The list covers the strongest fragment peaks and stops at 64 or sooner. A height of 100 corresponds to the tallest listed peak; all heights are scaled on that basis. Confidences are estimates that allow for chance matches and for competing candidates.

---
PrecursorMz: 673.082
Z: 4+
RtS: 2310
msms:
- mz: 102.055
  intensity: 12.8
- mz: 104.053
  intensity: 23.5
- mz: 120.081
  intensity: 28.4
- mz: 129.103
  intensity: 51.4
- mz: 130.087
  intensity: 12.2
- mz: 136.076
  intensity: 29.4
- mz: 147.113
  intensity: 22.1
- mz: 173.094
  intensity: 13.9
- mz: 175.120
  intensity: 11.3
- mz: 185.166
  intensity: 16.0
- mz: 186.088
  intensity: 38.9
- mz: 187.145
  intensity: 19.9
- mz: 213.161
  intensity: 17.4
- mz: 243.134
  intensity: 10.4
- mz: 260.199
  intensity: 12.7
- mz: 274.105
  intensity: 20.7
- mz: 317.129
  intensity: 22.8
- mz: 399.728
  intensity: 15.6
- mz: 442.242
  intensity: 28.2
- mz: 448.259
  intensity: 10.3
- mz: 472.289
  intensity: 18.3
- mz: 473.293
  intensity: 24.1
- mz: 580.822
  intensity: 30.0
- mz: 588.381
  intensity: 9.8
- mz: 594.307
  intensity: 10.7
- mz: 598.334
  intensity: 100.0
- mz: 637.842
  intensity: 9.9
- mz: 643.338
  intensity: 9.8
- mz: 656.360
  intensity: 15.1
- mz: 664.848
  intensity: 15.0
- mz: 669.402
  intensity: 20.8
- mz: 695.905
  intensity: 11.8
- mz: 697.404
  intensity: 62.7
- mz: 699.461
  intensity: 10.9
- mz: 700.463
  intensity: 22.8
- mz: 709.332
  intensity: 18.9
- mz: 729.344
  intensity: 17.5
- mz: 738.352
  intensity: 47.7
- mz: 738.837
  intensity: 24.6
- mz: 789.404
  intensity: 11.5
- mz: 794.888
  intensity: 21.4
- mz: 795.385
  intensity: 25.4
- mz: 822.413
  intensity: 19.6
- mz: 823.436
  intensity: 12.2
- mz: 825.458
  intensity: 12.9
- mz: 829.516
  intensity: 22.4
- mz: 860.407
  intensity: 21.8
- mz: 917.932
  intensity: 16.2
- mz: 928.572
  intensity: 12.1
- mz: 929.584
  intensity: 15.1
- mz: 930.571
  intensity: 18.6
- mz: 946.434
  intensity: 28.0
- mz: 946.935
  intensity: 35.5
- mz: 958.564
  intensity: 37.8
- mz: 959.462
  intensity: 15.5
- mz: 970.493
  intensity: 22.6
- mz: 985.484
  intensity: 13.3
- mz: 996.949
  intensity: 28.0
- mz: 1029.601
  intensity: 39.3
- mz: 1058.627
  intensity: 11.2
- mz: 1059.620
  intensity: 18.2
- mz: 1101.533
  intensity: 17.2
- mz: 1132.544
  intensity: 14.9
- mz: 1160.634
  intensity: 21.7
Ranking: {"RLGDVGVTGDMIEGMAKDAMGHGMLK": "90%"}
Molecular formula: C111H189N33O36S4
Monoisotopic mass: 2688.2856 Da
Share of listed intensity explained: 49%
Bond coverage: 12 of 25
Source protein: Alcohol dehydrogenase (SAMN02745219_01399, A0A1M6F877)
Position in protein: 340-365
Neutral mass: 2688.299 Da
Peak annotations: 102.055 is Imm-E, 104.053 is Imm-M, 129.103 is y1-H2O, 130.087 is y1-NH3, 147.113 is y1, 260.199 is y2, 274.105 is TGD internal, 399.728 is b8 2+, 442.242 is b4, 448.259 is y4, 598.334 is b6, 669.402 is a7, 697.404 is b7, 729.344 is y14-H2O 2+, 738.352 is y14 2+, 794.888 is y15 2+, 795.385 is y15 2+ iso1, 860.407 is y16 2+, 917.932 is y17 2+, 946.434 is y18 2+, 946.935 is y18 2+ iso1, 959.462 is y9, 970.493 is b10, 996.949 is y19 2+, 1101.533 is b11

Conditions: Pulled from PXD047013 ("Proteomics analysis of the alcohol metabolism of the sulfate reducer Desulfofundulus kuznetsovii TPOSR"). Species sampled: Desulfofundulus sp. TPOSR. The sample: strain: TPOSR (DSM 110707); genome: GCF_011393055.1; material: cells; treatment: lactate (20 mM) as electron donor; time: mid-exponential phase. The peptides come from proteins digested with trypsin. Recorded with HCD fragmentation (instrument: Orbitrap Exploris 480).